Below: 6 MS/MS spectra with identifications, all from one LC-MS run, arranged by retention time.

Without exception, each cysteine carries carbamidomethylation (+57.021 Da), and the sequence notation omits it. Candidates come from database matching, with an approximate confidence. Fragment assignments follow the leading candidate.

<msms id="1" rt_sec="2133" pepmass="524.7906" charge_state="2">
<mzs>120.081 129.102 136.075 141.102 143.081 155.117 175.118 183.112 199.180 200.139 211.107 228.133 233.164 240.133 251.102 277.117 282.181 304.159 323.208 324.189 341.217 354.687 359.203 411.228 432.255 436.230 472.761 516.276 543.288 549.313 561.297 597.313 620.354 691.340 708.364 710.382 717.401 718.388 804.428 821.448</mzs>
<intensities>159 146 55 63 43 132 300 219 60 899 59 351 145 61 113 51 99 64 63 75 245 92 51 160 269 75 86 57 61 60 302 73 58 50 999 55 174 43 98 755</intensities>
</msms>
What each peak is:
708.364,y_5
200.139,a_2
821.448,y_6
228.133,b_2
561.297,y_4
175.118,y_1
432.255,y_3
341.217,b_3
411.228,y_6++
120.081,imm(F)
804.428,y_6-NH3
354.687,y_5++
324.189,b_3-NH3
304.159,y_2
323.208,b_3-H2O
543.288,y_4-H2O
211.107,b_2-NH3
516.276,precursor-NH3++
277.117,int FE
691.340,y_5-NH3
Candidate peptides:
* NLLFEKER (confidence 0.99)
Mass error: -4.4 ppm

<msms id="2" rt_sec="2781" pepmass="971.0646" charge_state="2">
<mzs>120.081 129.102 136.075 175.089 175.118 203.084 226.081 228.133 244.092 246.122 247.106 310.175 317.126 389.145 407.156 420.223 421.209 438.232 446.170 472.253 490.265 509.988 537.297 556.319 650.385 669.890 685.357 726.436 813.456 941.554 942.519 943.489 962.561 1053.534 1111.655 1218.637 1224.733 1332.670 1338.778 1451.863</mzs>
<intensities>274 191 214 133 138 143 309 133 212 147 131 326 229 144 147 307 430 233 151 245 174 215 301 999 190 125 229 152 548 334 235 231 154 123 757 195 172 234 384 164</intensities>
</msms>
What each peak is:
556.319,y_5
1111.655,y_10
813.456,y_7
1338.778,y_12
941.554,y_8
120.081,imm(F)
472.253,b_5-H2O
685.357,y_6
490.265,b_5
1224.733,y_11
1451.863,y_13
962.561,precursor-NH3++
726.436,y_13++
175.118,y_1
228.133,int IN
669.890,y_12++
Candidate peptides:
* GLFTAINLGLKKEPNVAR (confidence 0.99)
Mass error: -3.1 ppm

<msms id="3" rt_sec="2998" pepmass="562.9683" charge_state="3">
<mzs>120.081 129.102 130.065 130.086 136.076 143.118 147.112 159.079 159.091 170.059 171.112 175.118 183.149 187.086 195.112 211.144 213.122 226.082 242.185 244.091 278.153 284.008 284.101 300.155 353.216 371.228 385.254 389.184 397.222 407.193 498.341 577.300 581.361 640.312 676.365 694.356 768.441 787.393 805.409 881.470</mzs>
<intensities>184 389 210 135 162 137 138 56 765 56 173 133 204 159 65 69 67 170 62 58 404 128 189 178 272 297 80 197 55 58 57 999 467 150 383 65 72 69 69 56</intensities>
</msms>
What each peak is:
577.300,y_5
159.091,imm(W)
581.361,b_5
278.153,y_2
129.102,y_1-H2O
676.365,y_6
371.228,b_3
353.216,b_3-H2O
183.149,int PI-CO
389.184,y_3-H2O
300.155,int GLE
171.112,int GL
226.082,int NE-H2O
147.112,y_1
143.118,int GL-CO
130.086,y_1-NH3
787.393,y_7-H2O
211.144,int PI
805.409,y_7
242.185,b_2
407.193,y_3
244.091,int NE
397.222,int PIW
Candidate peptides:
* KLEPIWNEVGLEMK isolated at M+1 (confidence 0.90)

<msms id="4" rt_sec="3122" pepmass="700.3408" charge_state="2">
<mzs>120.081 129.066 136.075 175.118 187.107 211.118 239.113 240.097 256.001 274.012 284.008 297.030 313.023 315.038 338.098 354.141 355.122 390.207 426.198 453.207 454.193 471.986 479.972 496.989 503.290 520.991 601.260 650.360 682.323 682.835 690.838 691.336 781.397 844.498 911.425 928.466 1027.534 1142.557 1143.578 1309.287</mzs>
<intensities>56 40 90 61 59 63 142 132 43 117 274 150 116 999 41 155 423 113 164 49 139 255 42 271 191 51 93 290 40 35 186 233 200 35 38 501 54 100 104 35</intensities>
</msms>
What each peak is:
928.466,y_7
355.122,b_3-NH3
650.360,y_5
691.336,precursor-H2O++ iso1
781.397,y_6
503.290,y_4
690.838,precursor-H2O++
354.141,b_3-H2O
239.113,b_2-H2O
454.193,b_4-NH3
240.097,b_2-NH3
390.207,y_3
1142.557,y_9
601.260,b_5-NH3
175.118,y_1
120.081,imm(F)
1027.534,y_8
453.207,b_4-H2O
Candidate peptides:
* QQDVFMFLTNR isolated at M+1 (confidence 0.90)

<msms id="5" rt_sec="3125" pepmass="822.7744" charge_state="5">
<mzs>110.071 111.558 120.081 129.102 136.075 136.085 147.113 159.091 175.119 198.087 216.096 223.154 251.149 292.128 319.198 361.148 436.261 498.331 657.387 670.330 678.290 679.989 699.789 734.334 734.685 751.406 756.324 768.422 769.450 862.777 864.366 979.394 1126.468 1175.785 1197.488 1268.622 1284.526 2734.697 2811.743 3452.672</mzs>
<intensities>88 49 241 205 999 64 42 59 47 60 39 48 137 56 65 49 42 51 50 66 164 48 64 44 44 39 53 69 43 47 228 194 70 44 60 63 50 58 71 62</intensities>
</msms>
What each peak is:
136.075,imm(Y)
120.081,imm(F)
864.366,y_7
129.102,y_1-H2O
979.394,y_8
678.290,y_6
251.149,b_2
110.071,imm(H)
1126.468,y_9
670.330,b_5
319.198,y_3
699.789,b_11++
1197.488,y_10
198.087,int QS-H2O
159.091,imm(W)
292.128,int QY
756.324,b_12++
1284.526,y_11
223.154,a_2
679.989,b_17+++
734.334,b_18+++
147.113,y_1
216.096,int QS
Candidate peptides:
* HIQQYHMEDSEIKGEVLYLGYYQSAFDWDDETAK isolated at M+1 (confidence 0.90)

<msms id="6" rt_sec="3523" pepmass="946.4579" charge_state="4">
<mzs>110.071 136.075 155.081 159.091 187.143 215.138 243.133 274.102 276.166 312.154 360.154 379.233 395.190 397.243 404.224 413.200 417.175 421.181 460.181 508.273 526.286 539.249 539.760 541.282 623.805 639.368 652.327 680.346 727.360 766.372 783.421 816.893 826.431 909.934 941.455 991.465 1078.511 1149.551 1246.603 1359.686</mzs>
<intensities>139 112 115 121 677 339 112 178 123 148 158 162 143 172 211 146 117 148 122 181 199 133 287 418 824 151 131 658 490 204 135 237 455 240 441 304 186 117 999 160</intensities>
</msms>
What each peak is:
1246.603,y_10
623.805,y_10++
187.143,a_2
680.346,y_11++
727.360,y_5
826.431,y_6
941.455,y_7
541.282,y_4
215.138,b_2
991.465,y_16++
539.760,y_8++
909.934,y_15++
816.893,y_14++
404.224,y_3
766.372,y_13++
526.286,b_5-H2O
1078.511,y_8
274.102,int TGD
1359.686,y_11
360.154,int PFD
639.368,b_6-H2O
421.181,int PAHD
413.200,b_4-H2O
110.071,imm(H)
783.421,b_8-H2O
276.166,y_2
460.181,int WTGD
159.091,imm(W)
1149.551,y_9
417.175,int GPFD
155.081,int GP
243.133,int LE
136.075,imm(Y)
Candidate peptides:
* TLESLLSGLGPAGPFDM(ox)VYWTGDIPAHDVWHQTR (confidence 0.90)
Mass error: -4.6 ppm

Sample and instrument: Sample: Homo sapiens. enzyme=trypsin. Fragmentation technique: HCD.